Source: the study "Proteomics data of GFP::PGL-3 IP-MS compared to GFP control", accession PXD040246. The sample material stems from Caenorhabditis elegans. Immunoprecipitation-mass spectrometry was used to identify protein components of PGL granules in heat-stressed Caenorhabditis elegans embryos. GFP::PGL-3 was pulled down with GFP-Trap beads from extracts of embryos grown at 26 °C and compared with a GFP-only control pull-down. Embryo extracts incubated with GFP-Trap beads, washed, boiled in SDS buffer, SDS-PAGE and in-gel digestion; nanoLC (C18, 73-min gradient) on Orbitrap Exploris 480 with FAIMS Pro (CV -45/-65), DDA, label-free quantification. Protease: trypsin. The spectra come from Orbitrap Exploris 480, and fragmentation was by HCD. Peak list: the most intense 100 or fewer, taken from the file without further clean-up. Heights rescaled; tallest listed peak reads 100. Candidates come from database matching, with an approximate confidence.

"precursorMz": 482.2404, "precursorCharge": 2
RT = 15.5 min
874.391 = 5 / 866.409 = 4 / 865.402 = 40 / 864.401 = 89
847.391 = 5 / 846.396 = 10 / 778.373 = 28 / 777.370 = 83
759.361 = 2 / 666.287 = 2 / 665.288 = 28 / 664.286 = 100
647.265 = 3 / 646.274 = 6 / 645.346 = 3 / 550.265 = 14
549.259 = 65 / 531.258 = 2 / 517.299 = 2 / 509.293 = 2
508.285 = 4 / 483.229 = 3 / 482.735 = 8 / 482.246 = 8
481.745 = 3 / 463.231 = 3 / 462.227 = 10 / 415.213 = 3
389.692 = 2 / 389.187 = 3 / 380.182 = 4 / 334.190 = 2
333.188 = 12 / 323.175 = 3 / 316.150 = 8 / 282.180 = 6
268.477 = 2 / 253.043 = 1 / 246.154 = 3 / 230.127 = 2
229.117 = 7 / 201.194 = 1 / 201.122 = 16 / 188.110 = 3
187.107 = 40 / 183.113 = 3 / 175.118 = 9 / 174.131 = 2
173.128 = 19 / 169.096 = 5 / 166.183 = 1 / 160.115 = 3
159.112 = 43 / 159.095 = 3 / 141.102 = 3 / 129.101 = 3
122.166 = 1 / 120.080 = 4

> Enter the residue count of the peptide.
9 residues.

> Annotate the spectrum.
175.118 is y1 +R | 246.154 is y2 +A | 333.188 is y3 +S | 462.227 is y4 +E | 549.259 is y5 +S | 664.286 is y6 +D | 777.370 is y7 +L | 389.187 is y7(2+) | 864.401 is y8 +S | 187.107 is b2 +VS | 415.213 is b4 +LD | 646.274 is y6-18 | 647.265 is y6-17 | 759.361 is y7-18 | 380.182 is y7-18(2+) | 846.396 is y8-18 | 169.096 is b2-18 | 282.180 is b3-18 | 159.112 is a2 | 173.128 is int(SL-28) | 183.113 is int(SL-18) | 201.122 is int(SL) | 229.117 is int(LD) | 316.150 is int(SLD) | 160.115 is a2+i | 174.131 is int(SL-28)+i | 188.110 is b2+i | 334.190 is y3+i | 389.692 is y7(2+)+i | 463.231 is y4+i | 550.265 is y5+i | 665.288 is y6+i | 666.287 is y6+2i | 778.373 is y7+i | 865.402 is y8+i | 866.409 is y8+2i

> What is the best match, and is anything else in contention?
VSLDSESAR
Chance of being right: 0.99